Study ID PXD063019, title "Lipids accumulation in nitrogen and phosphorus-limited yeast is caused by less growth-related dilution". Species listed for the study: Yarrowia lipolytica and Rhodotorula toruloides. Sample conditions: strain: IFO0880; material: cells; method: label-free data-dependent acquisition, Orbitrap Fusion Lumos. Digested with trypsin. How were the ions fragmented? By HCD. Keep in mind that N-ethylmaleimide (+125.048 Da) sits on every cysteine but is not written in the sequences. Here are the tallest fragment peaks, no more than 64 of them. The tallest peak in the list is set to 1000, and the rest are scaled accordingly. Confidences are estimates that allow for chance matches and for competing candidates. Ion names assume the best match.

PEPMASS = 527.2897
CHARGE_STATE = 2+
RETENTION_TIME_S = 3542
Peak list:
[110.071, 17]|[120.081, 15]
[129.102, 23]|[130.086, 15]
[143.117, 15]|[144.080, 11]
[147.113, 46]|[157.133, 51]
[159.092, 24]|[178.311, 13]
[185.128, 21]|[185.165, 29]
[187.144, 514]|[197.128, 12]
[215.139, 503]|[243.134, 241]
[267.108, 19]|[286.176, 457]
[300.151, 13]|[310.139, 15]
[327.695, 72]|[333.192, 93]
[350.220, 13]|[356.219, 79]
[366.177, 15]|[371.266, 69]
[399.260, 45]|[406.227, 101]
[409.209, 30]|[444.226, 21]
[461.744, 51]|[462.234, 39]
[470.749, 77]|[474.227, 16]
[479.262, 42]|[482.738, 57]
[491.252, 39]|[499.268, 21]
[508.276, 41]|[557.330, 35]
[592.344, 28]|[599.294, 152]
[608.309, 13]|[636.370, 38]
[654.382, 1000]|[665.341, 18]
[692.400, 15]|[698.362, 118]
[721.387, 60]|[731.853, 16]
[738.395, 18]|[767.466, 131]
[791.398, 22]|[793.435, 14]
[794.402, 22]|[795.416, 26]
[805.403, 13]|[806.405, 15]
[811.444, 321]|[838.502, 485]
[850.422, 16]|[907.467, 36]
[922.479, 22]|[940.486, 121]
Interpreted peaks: immonium H at 110.071, y1-H2O+ at 129.102, y1-NH3+ at 130.086, y1+ at 147.113, immonium W at 159.092, a2+ at 215.139, b2+ at 243.134, y4++ at 300.151, y2+ at 333.192, int(LVH) at 350.220, b3+ at 356.219, int(VHE) at 366.177, y6++ at 406.227, y3-H2O+ at 444.226, y7-H2O++ at 461.744, y3+ at 462.234, y7++ at 470.749, int(ELVH) at 479.262, b5+ at 592.344, y4+ at 599.294, y5+ at 698.362, b6+ at 721.387, y6-H2O+ at 793.435, y6+ at 811.444, b7+ at 907.467, y7-H2O+ at 922.479, y7+ at 940.486
Peptide: LELVHEWK
Conf.: 0.99
Runners-up: -
Mass error: -0.6 ppm
Matched intensity: 40%
Bond coverage: 7 of 7
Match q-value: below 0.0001
Observed mass: 1052.565 Da
Specificity: one end was not made by the enzyme